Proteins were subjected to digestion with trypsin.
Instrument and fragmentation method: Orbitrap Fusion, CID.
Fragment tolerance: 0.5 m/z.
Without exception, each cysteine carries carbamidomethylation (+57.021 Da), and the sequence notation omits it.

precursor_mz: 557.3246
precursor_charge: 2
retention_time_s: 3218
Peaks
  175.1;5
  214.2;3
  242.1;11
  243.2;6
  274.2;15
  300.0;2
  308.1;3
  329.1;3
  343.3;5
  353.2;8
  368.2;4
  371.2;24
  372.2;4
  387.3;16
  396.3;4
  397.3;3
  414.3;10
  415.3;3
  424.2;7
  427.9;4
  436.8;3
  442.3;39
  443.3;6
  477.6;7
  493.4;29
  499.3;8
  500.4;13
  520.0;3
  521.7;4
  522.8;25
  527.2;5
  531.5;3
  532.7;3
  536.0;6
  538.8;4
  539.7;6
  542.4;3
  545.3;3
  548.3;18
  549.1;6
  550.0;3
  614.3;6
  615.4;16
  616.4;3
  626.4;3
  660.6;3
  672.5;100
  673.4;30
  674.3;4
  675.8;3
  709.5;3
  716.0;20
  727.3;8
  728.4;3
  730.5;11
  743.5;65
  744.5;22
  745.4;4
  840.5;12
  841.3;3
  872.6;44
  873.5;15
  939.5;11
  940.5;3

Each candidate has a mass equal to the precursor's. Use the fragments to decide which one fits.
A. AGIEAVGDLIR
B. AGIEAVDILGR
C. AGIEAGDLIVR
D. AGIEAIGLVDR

Answer: C
b and y ions matched to peaks: 12 for A, 12 for B, 20 for C and 12 for D.

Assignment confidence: almost certain
Peaks accounted for: 175.1 -> y1 | 214.2 -> a3 | 242.1 -> b3 | 274.2 -> y2 | 343.3 -> a4 | 353.2 -> b4-H2O | 371.2 -> b4 | 372.2 -> b4 M+1 | 387.3 -> y3 | 414.3 -> a5 | 424.2 -> b5-H2O | 436.8 -> y8²⁺ | 442.3 -> b5 | 443.3 -> b5 M+1 | 493.4 -> y9²⁺ | 499.3 -> b6 | 500.4 -> y4 | 548.3 -> prec-H2O²⁺ | 614.3 -> b7 | 615.4 -> y5 | 616.4 -> y5 M+1 | 672.5 -> y6 | 673.4 -> y6 M+1 | 709.5 -> b8-H2O | 727.3 -> b8 | 728.4 -> b8 M+1 | 743.5 -> y7 | 744.5 -> y7 M+1 | 840.5 -> b9 | 841.3 -> b9 M+1 | 872.6 -> y8 | 873.5 -> y8 M+1 | 939.5 -> b10 | 940.5 -> b10 M+1